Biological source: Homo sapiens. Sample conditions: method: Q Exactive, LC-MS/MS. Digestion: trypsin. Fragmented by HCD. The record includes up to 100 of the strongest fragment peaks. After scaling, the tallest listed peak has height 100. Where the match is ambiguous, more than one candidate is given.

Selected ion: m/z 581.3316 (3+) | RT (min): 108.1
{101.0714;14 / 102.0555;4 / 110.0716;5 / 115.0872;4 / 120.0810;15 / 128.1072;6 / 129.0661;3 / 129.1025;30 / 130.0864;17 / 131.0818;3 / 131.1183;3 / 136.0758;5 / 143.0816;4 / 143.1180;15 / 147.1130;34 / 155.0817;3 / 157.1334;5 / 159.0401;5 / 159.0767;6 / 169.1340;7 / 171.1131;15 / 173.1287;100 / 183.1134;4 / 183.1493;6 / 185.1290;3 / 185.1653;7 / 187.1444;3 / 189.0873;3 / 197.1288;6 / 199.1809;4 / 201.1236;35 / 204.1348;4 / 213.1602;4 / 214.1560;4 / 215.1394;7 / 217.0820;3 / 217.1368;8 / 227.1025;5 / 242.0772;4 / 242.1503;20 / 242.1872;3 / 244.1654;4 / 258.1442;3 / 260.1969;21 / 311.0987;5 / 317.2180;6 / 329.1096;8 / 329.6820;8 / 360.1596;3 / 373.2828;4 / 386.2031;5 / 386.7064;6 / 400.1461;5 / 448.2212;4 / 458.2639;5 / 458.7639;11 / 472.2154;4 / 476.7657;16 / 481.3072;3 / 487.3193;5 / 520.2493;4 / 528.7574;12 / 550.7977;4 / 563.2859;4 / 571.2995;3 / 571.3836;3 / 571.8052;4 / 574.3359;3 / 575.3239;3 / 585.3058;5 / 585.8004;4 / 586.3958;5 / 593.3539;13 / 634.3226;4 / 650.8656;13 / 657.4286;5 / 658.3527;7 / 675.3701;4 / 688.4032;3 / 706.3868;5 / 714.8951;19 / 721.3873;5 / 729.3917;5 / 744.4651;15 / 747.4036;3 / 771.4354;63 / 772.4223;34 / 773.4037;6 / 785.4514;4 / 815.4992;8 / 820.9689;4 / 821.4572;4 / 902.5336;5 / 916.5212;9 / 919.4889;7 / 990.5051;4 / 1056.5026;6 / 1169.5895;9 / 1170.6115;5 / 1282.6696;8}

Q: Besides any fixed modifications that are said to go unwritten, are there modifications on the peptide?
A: No, there is none to report.

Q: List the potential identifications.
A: TVLQDERQSQALILK, probability 99%

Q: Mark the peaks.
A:
ion	m/z
a2	173.13
y13^2	771.44
b2	201.12
y1	147.11
y1-H2O	129.10
y2	260.20
y12^2	714.90
y1-NH3	130.09
Q immonium	101.07
y11^2	650.87
y10^2	593.35
y12-NH3^2	706.39
b2-H2O	183.11
y3	373.28
E immonium	102.06
y14^2	820.97
p-H2O^3	575.32
y3^2	187.14
y2-H2O	242.19